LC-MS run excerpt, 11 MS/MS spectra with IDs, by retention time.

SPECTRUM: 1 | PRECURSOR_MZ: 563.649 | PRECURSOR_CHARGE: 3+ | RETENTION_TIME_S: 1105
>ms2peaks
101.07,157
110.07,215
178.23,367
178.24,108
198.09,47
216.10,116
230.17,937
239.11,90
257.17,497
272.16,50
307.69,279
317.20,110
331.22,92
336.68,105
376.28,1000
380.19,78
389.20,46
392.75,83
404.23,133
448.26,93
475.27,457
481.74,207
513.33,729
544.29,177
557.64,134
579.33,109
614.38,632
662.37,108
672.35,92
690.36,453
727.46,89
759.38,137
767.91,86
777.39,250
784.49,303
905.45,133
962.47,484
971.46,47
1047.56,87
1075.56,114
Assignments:
- 376.28: y1 +K(+229.16)
- 513.33: y2 +H
- 257.17: y2²⁺
- 614.38: y3 +T
- 307.69: y3²⁺
- 727.46: y4 +L
- 784.49: y5 +G
- 392.75: y5²⁺
- 317.20: b1 +(+229.16)-S
- 404.23: b2 +S
- 475.27: b3 +A
- 690.36: b5 +SQ
- 777.39: b6 +S
- 905.45: b7 +Q
- 962.47: b8 +G
- 1075.56: b9 +L
- 448.26: y6-NH3²⁺
- 544.29: b4-H2O
- 672.35: b5-H2O
- 759.38: b6-H2O
- 662.37: a5
- 1047.56: a9
- 557.64: prec-H2O³⁺
- 198.09: internal-SQ-H2O
- 216.10: internal-SQ
- 239.11: internal-TH
- 272.16: internal-GLT
- 101.07: imm(Q)
- 110.07: imm(H)
- 230.17: cleaved tag
Best candidate: (+229.16)-SSASQSQGLTHK(+229.16)
ID confidence: near certain, 99%

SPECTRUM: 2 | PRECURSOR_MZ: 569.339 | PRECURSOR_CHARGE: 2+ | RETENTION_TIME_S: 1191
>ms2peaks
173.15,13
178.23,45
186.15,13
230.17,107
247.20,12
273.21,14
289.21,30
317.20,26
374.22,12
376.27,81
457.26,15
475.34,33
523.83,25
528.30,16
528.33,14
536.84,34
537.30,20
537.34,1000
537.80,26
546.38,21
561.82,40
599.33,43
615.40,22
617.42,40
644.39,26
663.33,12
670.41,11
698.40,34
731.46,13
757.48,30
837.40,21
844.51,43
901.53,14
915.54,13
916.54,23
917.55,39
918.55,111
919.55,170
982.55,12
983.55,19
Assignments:
- 376.27: y1 +K(+229.16)
- 475.34: y2 +V
- 546.38: y3 +A
- 617.42: y4 +A
- 317.20: b1 +(+229.16)-S
- 374.22: b2 +G
- 663.33: b5 +M(+15.99)AA
- 757.48: y6-CH4SO
- 457.26: b3-CH4SO
- 528.30: b4-CH4SO
- 599.33: b5-CH4SO
- 698.40: b6-CH4SO
- 289.21: a1
- 537.34: prec-CH4SO²⁺
- 230.17: cleaved tag
Best candidate: (+229.16)-SGM(+15.99)AAVK(+229.16)
ID confidence: very likely, 90%

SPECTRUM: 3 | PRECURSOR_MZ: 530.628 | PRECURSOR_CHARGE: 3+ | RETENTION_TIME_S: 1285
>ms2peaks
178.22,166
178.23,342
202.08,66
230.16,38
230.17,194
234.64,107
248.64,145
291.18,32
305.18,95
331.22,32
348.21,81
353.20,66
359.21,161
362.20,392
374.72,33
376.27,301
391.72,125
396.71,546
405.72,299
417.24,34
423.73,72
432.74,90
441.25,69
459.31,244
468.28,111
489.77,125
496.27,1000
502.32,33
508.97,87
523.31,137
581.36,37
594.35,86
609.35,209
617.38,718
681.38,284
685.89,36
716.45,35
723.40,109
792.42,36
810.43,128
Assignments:
- 376.27: y1 +K(+229.16)
- 523.31: y2 +M(+15.99)
- 594.35: y3 +A
- 681.38: y4 +S
- 359.21: b1 +(+229.16)-E
- 496.27: b2 +H
- 248.64: b2²⁺
- 609.35: b3 +I
- 305.18: b3²⁺
- 723.40: b4 +N
- 362.20: b4²⁺
- 810.43: b5 +S
- 405.72: b5²⁺
- 459.31: y2-CH4SO
- 617.38: y4-CH4SO
- 716.45: y5-CH4SO
- 353.20: b4-H2O²⁺
- 792.42: b5-H2O
- 396.71: b5-H2O²⁺
- 489.77: b7-H2O²⁺
- 331.22: a1
- 468.28: a2
- 581.36: a3
- 202.08: internal-NS
- 230.17: cleaved tag
Best candidate: (+229.16)-EHINSVSAM(+15.99)K(+229.16)
ID confidence: near certain, 99%

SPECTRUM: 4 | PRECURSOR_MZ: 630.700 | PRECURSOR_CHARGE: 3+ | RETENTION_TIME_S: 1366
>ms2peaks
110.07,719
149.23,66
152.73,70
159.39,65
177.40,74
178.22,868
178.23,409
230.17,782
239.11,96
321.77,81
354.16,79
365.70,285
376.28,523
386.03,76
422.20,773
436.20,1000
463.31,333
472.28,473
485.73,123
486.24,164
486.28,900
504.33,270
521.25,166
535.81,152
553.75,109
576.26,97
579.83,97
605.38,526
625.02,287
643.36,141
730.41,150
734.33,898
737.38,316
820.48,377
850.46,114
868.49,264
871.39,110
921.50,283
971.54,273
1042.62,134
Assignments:
- 376.28: y1 +K(+229.16)
- 504.33: y2 +Q
- 605.38: y3 +T
- 820.48: y5 +SQ
- 730.41: b4
- 365.70: b4²⁺
- 971.54: b6 +LQ
- 486.28: b6²⁺
- 535.81: b7²⁺ +V
- 643.36: b9²⁺ +SQ
- 625.02: prec-NH3³⁺
- 230.17: cleaved tag
Best candidate: (+229.16)-RNTELQVSQTQK(+229.16)
ID confidence: near certain, 99%
Further peaks fit a co-eluting peptide: (+229.16)-C(+57.02)GETGHVAINC(+57.02)SK(+229.16), 3+, precursor 630.99. Ions: y2 463.31, b3 576.26, b5 734.33, y4 737.38, y5 850.46, b6 871.39, y6 921.50

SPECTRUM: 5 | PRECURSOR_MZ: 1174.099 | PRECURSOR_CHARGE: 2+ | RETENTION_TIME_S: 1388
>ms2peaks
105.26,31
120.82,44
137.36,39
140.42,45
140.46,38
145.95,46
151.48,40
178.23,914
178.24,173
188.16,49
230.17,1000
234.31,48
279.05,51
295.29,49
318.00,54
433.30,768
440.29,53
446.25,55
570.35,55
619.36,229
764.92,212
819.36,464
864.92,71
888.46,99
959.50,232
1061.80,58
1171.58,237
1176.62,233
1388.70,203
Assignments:
- 433.30: y2 +GK(+229.16)
- 619.36: y4 +AD
- 888.46: y7 +GPD
- 959.50: y8 +A
- 1171.58: y10 +PD
- 764.92: y11²⁺ +K(+229.16)
- 446.25: b2 +(+229.16)-SE
- 819.36: b5 +EED
- 1176.62: b6 +K(+229.16)
- 1388.70: b8 +PD
- 864.92: b12²⁺
- 570.35: internal-DK(+229.16)P
- 230.17: cleaved tag
Best candidate: (+229.16)-SEEEDK(+229.16)PDAGPDADGK(+229.16)
ID confidence: very likely, 90%

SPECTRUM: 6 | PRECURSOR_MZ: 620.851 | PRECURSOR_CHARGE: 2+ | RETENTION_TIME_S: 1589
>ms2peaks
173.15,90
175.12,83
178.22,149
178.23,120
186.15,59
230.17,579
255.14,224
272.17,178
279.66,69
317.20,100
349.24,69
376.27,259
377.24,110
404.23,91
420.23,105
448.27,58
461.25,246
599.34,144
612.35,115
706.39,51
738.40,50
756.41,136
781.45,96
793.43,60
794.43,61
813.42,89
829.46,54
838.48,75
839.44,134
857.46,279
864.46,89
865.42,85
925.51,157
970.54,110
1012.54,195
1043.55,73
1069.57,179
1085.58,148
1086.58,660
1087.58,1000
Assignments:
- 376.27: y1 +K(+229.16)
- 706.39: y5
- 793.43: y6 +S
- 864.46: y7 +A
- 377.24: b1 +(+229.16)-F
- 448.27: b2 +A
- 865.42: b7
- 349.24: a1
- 230.17: cleaved tag
- 794.43: y6+i
Best candidate: (+229.16)-FASGSADK(+229.16)
ID confidence: very likely, 90%
Further peaks fit a co-eluting peptide: (+229.16)-SSGPPTTIPR, 2+, precursor 621.36. Ions: y1 175.12, y2 272.17, b2 404.23, b3 461.25, b6 756.41, y7 781.45, y8 838.48, b7 857.46, y9 925.51, b8 970.54

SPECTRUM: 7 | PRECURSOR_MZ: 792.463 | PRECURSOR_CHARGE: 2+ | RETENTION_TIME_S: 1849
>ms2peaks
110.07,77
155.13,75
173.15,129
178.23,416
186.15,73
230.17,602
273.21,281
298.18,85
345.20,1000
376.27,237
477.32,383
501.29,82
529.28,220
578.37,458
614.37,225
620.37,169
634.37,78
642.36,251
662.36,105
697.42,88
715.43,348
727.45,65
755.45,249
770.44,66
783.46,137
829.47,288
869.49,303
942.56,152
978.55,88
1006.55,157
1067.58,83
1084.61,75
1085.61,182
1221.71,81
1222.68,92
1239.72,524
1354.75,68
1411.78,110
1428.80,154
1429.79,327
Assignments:
- 376.27: y1 +K(+229.16)
- 477.32: y2 +T
- 578.37: y3 +T
- 715.43: y4 +H
- 829.47: y5 +N
- 942.56: y6 +L
- 1239.72: y9 +PSL
- 620.37: y9²⁺
- 345.20: b1 +(+229.16)-D
- 529.28: b3 +PS
- 642.36: b4 +L
- 755.45: b5 +L
- 869.49: b6 +N
- 1006.55: b7 +H
- 697.42: y4-H2O
- 1221.71: y9-H2O
- 501.29: a3
- 614.37: a4
- 727.45: a5
- 978.55: a7
- 783.46: prec-H2O²⁺
- 298.18: internal-PSL
- 662.36: internal-PSLLNH
- 110.07: imm(H)
- 230.17: cleaved tag
Best candidate: (+229.16)-DPSLLNHTTK(+229.16)
ID confidence: near certain, 99%

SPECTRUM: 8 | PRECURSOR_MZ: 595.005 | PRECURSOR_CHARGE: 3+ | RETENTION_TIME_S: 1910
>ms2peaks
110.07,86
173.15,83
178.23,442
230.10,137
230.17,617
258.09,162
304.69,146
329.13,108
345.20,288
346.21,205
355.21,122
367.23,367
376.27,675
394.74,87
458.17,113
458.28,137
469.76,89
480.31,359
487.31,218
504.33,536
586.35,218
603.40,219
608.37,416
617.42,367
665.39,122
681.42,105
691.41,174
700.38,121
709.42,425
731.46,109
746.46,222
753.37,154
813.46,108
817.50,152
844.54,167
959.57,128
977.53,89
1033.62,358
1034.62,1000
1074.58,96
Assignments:
- 376.27: y1 +K(+229.16)
- 504.33: y2 +Q
- 617.42: y3 +L
- 746.46: y4 +E
- 817.50: y5 +A
- 977.53: y6 +C(+57.02)
- 1074.58: y7 +P
- 367.23: b1 +(+229.16)-H
- 480.31: b2 +L
- 608.37: b3 +Q
- 304.69: b3²⁺
- 709.42: b4 +T
- 355.21: b4²⁺
- 487.31: y2-NH3
- 700.38: y10-NH3²⁺
- 691.41: b4-H2O
- 346.21: b4-H2O²⁺
- 394.74: b5-H2O²⁺
- 681.42: a4
- 230.10: internal-PC(+57.02)-CO
- 258.09: internal-PC(+57.02)
- 329.13: internal-PC(+57.02)A
- 458.17: internal-PC(+57.02)AE
- 110.07: imm(H)
- 230.17: cleaved tag
Best candidate: (+229.16)-HLQTPC(+57.02)AELQK(+229.16)
ID confidence: near certain, 99%

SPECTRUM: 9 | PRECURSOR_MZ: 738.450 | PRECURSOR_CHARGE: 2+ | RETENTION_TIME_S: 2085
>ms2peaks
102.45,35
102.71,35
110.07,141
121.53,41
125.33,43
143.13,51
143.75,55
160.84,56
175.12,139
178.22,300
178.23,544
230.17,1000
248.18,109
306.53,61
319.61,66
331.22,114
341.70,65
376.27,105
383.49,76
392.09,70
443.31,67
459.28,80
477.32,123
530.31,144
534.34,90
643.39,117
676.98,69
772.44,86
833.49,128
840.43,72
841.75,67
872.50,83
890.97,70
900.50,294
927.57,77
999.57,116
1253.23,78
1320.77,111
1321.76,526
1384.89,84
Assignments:
- 376.27: y1 +K(+229.16)
- 477.32: y2 +T
- 833.49: y5 +EQV
- 331.22: b1 +(+229.16)-T
- 459.28: b2 +Q
- 530.31: b3 +A
- 643.39: b4 +L
- 772.44: b5 +E
- 900.50: b6 +Q
- 999.57: b7 +V
- 872.50: a6
- 230.17: cleaved tag
Best candidate: (+229.16)-TQALEQVTK(+229.16)
ID confidence: very likely, 90%

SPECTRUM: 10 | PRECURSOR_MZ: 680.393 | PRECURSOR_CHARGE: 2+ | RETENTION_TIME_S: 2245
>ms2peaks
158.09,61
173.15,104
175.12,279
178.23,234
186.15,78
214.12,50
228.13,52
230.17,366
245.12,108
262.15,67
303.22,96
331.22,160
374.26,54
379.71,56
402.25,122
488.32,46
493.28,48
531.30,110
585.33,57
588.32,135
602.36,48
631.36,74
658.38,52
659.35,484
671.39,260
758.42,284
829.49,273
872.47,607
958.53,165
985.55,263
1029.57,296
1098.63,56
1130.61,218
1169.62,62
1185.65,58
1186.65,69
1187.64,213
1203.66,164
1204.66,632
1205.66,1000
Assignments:
- 175.12: y1 +R
- 262.15: y2 +S
- 488.32: y4 +LI
- 602.36: y5 +N
- 829.49: y8 +GAV
- 958.53: y9 +E
- 1029.57: y10 +A
- 331.22: b1 +(+229.16)-T
- 402.25: b2 +A
- 531.30: b3 +E
- 588.32: b4 +G
- 659.35: b5 +A
- 758.42: b6 +V
- 872.47: b7 +N
- 985.55: b8 +L
- 1098.63: b9 +I
- 158.09: y1-NH3
- 245.12: y2-NH3
- 585.33: y5-NH3
- 303.22: a1
- 374.26: a2
- 631.36: a5
- 671.39: prec-H2O²⁺
- 214.12: internal-VN
- 228.13: internal-NL
- 230.17: cleaved tag
Best candidate: (+229.16)-TAEGAVNLISR
ID confidence: near certain, 99%

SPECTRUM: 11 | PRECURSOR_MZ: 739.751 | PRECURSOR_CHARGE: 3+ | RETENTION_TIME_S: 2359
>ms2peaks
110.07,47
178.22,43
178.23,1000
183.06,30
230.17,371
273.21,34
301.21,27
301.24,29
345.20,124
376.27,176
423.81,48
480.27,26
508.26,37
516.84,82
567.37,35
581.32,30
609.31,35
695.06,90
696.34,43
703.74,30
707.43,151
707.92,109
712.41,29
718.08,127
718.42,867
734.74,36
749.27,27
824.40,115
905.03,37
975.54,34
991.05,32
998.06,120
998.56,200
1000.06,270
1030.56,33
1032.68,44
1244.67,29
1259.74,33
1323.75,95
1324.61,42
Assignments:
- 376.27: y1 +K(+229.16)
- 423.81: y3²⁺ +LK(+229.16)
- 1032.68: y5 +GE
- 516.84: y5²⁺
- 567.37: y6²⁺ +T
- 345.20: b1 +(+229.16)-D
- 508.26: b2 +Y
- 609.31: b3 +T
- 696.34: b4 +S
- 824.40: b6 +GA
- 480.27: a2
- 581.32: a3
- 718.42: prec-CH4SO³⁺
- 230.17: cleaved tag
Best candidate: (+229.16)-DYTSGAM(+15.99)LTGELK(+229.16)K(+229.16)
ID confidence: near certain, 99%

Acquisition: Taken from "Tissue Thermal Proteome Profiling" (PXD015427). The sample under study is from Rattus norvegicus. Heated tissue or blood lysates processed with modified SP3, trypsin digestion, TMT10 labelling; shotgun LC-MS/MS on Q Exactive and Orbitrap Fusion Lumos. Enzymatic digestion was performed using trypsin. Fragmentation: HCD.